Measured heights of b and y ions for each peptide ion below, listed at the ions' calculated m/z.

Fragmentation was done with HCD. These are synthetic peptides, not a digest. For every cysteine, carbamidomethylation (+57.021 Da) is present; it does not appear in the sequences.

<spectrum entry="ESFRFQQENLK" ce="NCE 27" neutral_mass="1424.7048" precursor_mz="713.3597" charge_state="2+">
<mz>147.113 260.197 374.240 503.282 520.251 526.743 583.765 605.322 640.307 648.838 667.320 795.378 906.468 923.437 1052.480 1166.522 1279.607</mz>
<intensity>64.0 49.0 37.0 19.0 15.0 27.0 35.0 11.0 33.0 55.0 8.0 41.0 22.0 37.0 68.0 100.0 86.0</intensity>
<annotation>"y1" "y2" "y3" "y4" "b4" "b8²⁺" "b9²⁺" "y9²⁺" "b10²⁺" "y10²⁺" "b5" "b6" "y7" "b7" "b8" "b9" "b10"</annotation>
</spectrum>

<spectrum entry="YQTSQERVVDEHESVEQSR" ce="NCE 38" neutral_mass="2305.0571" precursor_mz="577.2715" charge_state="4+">
<mz>175.119 262.151 292.129 390.210 486.231 519.252 550.752 608.267 618.321 638.636 672.319 682.312 705.353 707.334 711.322 736.842 785.384 834.395 957.451 971.454 1100.497</mz>
<intensity>40.0 6.0 16.0 17.0 21.0 28.0 8.0 2.0 24.0 1.0 13.0 2.0 100.0 7.0 8.0 2.0 2.0 78.0 7.0 6.0 2.0</intensity>
<annotation>"y1" "y2" "b2" "y3" "y8²⁺" "y4" "y9²⁺" "b5" "y5" "y16³⁺" "y17³⁺" "b17³⁺" "y6" "y12²⁺" "b18³⁺" "b12²⁺" "y13²⁺" "y7" "y16²⁺" "y8" "y9"</annotation>
</spectrum>

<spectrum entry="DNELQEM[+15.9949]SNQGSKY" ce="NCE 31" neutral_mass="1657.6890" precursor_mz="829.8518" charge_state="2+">
<mz>182.081 230.077 310.176 359.120 397.208 454.230 472.204 582.288 594.253 600.262 650.796 696.331 729.305 783.363 876.340 930.399 1059.441 1187.500 1300.584 1429.626</mz>
<intensity>2.0 67.0 17.0 100.0 7.0 22.0 16.0 8.0 2.0 3.0 2.0 9.0 5.0 19.0 2.0 14.0 26.0 21.0 9.0 1.0</intensity>
<annotation>"y1" "b2" "y2" "b3" "y3" "y4" "b4" "y5" "y10²⁺" "b5" "y11²⁺" "y6" "b6" "y7" "b7" "y8" "y9" "y10" "y11" "y12"</annotation>
</spectrum>